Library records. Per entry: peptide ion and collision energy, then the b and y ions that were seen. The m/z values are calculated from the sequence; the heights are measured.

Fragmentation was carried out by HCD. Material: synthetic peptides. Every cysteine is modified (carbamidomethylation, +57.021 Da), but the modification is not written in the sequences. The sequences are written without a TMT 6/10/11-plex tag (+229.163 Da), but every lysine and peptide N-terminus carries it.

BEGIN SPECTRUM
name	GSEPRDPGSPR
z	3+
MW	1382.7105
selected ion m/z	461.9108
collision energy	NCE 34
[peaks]
mz:175.1190; intensity:53; ann:y1
mz:257.1426; intensity:21; ann:y5²⁺
mz:272.1717; intensity:32; ann:y2
mz:314.6561; intensity:11; ann:y6²⁺
mz:374.2237; intensity:42; ann:b2
mz:378.7137; intensity:21; ann:b5²⁺
mz:416.2252; intensity:21; ann:y4
mz:436.2272; intensity:263; ann:b6²⁺
mz:441.2330; intensity:999; ann:y8²⁺
mz:503.2663; intensity:536; ann:b3
mz:513.2780; intensity:389; ann:y5
mz:556.7803; intensity:74; ann:b9²⁺
mz:628.3049; intensity:11; ann:y6
END SPECTRUM

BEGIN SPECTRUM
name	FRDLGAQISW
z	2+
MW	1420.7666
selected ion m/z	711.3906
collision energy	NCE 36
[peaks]
mz:205.0972; intensity:240; ann:y1
mz:292.1292; intensity:240; ann:y2
mz:377.2386; intensity:20; ann:b1
mz:409.7397; intensity:30; ann:b5²⁺
mz:445.2583; intensity:90; ann:b6²⁺
mz:509.2876; intensity:999; ann:b7²⁺
mz:533.3397; intensity:20; ann:b2
mz:565.8296; intensity:180; ann:b8²⁺
mz:609.3456; intensity:180; ann:b9²⁺
mz:648.3667; intensity:120; ann:b3
mz:818.4722; intensity:60; ann:b5
mz:889.5093; intensity:210; ann:b6
mz:1017.5679; intensity:579; ann:b7
mz:1045.5425; intensity:20; ann:y9
mz:1130.6520; intensity:80; ann:b8
mz:1217.6840; intensity:50; ann:b9
END SPECTRUM

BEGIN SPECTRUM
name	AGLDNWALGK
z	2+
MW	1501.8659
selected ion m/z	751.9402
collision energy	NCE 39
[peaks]
mz:301.2073; intensity:549; ann:b1
mz:358.2288; intensity:549; ann:b2
mz:376.2757; intensity:460; ann:y1
mz:433.2972; intensity:999; ann:y2
mz:471.3128; intensity:250; ann:b3
mz:546.3813; intensity:529; ann:y3
mz:586.3398; intensity:979; ann:b4
mz:617.4184; intensity:450; ann:y4
mz:700.3827; intensity:440; ann:b5
mz:803.4977; intensity:150; ann:y5
mz:886.4620; intensity:260; ann:b6
mz:917.5406; intensity:240; ann:y6
mz:957.4991; intensity:270; ann:b7
mz:1032.5675; intensity:70; ann:y7
mz:1070.5833; intensity:120; ann:b8
mz:1127.6046; intensity:40; ann:b9
mz:1145.6516; intensity:50; ann:y8
mz:1202.6731; intensity:80; ann:y9
END SPECTRUM

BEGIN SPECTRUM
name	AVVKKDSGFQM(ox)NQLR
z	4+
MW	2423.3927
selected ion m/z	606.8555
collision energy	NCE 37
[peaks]
mz:175.1190; intensity:652; ann:y1
mz:288.2030; intensity:43; ann:y2
mz:301.2073; intensity:130; ann:b1
mz:400.2757; intensity:87; ann:b2
mz:428.8047; intensity:43; ann:b4²⁺
mz:443.6338; intensity:999; ann:b6³⁺
mz:472.6445; intensity:43; ann:b7³⁺
mz:491.6516; intensity:174; ann:b8³⁺
mz:499.3441; intensity:43; ann:b3
mz:530.3045; intensity:130; ann:y4
mz:540.6744; intensity:348; ann:b9³⁺
mz:583.3607; intensity:478; ann:b10³⁺
mz:632.3724; intensity:43; ann:b11³⁺
mz:664.9471; intensity:43; ann:b6²⁺
mz:670.3867; intensity:43; ann:b12³⁺
mz:677.3399; intensity:43; ann:y5
mz:713.0729; intensity:43; ann:b13³⁺
END SPECTRUM

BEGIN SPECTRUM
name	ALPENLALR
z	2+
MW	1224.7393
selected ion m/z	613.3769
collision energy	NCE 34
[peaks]
mz:175.1190; intensity:779; ann:y1
mz:288.2030; intensity:70; ann:y2
mz:301.2073; intensity:809; ann:b1
mz:359.2401; intensity:60; ann:y3
mz:414.2914; intensity:999; ann:b2
mz:463.2769; intensity:30; ann:y8²⁺
mz:586.3671; intensity:330; ann:y5
mz:640.3867; intensity:290; ann:b4
mz:754.4297; intensity:579; ann:b5
mz:812.4625; intensity:749; ann:y7
mz:867.5137; intensity:210; ann:b6
mz:925.5466; intensity:280; ann:y8
mz:938.5508; intensity:330; ann:b7
mz:1051.6349; intensity:190; ann:b8
END SPECTRUM

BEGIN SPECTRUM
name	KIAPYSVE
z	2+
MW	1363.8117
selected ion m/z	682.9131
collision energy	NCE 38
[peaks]
mz:148.0604; intensity:90; ann:y1
mz:247.1288; intensity:80; ann:y2
mz:334.1609; intensity:20; ann:y3
mz:434.8047; intensity:160; ann:b4²⁺
mz:497.2242; intensity:10; ann:y4
mz:516.3363; intensity:599; ann:b5²⁺
mz:559.8524; intensity:999; ann:b6²⁺
mz:587.4281; intensity:190; ann:b1
mz:594.2770; intensity:80; ann:y5
mz:609.3865; intensity:200; ann:b7²⁺
mz:665.3141; intensity:20; ann:y6
mz:700.5121; intensity:140; ann:b2
mz:771.5493; intensity:240; ann:b3
mz:1031.6654; intensity:50; ann:b5
mz:1118.6974; intensity:70; ann:b6
END SPECTRUM

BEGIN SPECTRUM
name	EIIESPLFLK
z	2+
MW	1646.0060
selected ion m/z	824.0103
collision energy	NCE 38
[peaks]
mz:359.2128; intensity:999; ann:b1
mz:376.2757; intensity:619; ann:y1
mz:472.2969; intensity:799; ann:b2
mz:489.3598; intensity:350; ann:y2
mz:585.3809; intensity:460; ann:b3
mz:636.4282; intensity:330; ann:y3
mz:714.4235; intensity:589; ann:b4
mz:749.5123; intensity:60; ann:y4
mz:801.4556; intensity:450; ann:b5
mz:846.5651; intensity:529; ann:y5
mz:898.5083; intensity:30; ann:b6
mz:933.5970; intensity:290; ann:y6
mz:1011.5924; intensity:170; ann:b7
mz:1062.6396; intensity:210; ann:y7
mz:1158.6608; intensity:130; ann:b8
mz:1175.7238; intensity:150; ann:y8
mz:1271.7449; intensity:50; ann:b9
mz:1288.8077; intensity:80; ann:y9
END SPECTRUM